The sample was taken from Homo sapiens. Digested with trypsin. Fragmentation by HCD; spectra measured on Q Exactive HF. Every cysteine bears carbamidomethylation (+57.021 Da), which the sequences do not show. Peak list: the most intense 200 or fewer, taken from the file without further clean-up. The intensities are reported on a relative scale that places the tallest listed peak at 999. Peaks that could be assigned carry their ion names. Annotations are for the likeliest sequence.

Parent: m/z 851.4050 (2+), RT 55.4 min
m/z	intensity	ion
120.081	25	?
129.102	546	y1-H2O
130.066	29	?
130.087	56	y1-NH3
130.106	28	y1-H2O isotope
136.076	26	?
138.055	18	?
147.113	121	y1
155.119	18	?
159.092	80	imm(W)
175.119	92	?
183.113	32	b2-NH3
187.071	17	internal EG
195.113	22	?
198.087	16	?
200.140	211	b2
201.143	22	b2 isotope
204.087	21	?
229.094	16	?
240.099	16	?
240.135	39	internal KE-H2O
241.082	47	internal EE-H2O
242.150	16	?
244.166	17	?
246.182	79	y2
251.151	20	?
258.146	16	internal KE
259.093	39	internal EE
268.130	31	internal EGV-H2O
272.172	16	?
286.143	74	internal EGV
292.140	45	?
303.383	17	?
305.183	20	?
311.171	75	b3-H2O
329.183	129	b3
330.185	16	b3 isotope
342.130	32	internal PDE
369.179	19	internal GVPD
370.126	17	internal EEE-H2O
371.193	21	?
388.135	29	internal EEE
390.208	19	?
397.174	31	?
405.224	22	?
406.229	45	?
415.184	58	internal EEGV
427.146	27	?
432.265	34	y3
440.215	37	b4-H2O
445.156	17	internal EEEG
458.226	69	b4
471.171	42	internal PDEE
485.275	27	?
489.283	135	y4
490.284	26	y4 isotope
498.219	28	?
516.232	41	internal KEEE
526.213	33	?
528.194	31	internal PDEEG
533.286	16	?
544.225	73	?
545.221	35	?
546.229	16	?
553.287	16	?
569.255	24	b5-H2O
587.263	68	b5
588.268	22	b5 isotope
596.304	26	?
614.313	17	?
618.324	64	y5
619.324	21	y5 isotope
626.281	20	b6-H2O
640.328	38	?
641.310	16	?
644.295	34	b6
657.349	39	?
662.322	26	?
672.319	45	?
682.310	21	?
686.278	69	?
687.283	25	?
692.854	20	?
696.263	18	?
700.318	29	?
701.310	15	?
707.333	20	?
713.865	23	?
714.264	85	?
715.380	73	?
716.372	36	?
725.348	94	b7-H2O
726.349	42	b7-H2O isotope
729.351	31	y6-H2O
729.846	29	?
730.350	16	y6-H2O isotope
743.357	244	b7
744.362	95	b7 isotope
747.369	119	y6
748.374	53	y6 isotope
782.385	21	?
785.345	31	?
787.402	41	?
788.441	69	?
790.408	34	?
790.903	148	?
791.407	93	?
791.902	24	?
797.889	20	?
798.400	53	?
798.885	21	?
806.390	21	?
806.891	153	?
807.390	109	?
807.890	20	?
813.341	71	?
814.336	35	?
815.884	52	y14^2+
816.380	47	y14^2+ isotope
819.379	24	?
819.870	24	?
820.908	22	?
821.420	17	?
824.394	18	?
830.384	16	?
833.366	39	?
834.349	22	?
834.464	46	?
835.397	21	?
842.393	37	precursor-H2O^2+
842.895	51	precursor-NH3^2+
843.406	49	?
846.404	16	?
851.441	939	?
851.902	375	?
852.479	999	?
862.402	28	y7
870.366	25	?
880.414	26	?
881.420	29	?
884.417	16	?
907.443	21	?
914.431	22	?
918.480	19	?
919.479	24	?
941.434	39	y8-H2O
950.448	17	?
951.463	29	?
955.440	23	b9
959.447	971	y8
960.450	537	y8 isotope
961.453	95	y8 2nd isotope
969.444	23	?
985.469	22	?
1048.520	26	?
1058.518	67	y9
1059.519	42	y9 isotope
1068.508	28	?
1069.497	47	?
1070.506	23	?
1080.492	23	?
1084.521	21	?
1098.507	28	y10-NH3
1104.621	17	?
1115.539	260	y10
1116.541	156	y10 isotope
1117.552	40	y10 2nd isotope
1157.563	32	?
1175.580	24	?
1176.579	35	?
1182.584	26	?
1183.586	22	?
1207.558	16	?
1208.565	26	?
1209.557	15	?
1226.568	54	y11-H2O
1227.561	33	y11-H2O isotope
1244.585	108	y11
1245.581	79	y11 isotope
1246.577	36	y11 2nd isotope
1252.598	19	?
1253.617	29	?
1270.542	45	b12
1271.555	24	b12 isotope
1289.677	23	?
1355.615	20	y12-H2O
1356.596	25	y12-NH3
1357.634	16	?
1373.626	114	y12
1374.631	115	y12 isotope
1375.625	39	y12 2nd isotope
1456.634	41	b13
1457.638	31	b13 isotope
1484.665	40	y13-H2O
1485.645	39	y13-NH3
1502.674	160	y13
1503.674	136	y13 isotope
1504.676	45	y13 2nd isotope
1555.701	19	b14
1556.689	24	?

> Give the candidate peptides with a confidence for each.
AKEEEGVPDEEGWVK, probability 99%

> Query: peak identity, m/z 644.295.
The m/z 644.295 peak is b6, meaning the first 6 residues (AKEEEG), charge 1+.

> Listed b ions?
b2, b3, b4, b5, b6, b7, b9, b12, b13 and b14.

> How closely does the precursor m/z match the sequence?
Computed m/z 851.4019, giving +3.6 ppm error.